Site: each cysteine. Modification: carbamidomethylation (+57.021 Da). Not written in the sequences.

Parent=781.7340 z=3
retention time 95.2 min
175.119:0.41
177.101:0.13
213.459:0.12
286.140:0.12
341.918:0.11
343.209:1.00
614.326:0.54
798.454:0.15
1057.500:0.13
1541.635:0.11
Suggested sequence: DGLASKPAADMFAAGAAALGVDPAR (confidence 90%)
PTMs: none
Theoretical neutral mass: 2342.1689 Da
Precursor mass error: +4.8 ppm
Explained intensity: 83%
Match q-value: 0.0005
Order not fixed by the main ion series: D1-L3, A4-M11, F12-A17, A18-L19, G20-D22, P23-A24
Annotation:
175.119: y1
286.140: b3
343.209: y3
614.326: y6
798.454: y8
1057.500: b11

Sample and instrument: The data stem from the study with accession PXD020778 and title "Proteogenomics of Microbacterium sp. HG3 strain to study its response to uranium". The material is from Microbacterium sp. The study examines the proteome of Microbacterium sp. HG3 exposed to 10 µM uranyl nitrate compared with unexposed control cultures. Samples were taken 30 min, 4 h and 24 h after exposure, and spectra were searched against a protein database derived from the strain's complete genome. Experimental condition: strain: HG3. Peptides were generated by digestion with trypsin. Data acquired on Q Exactive HF.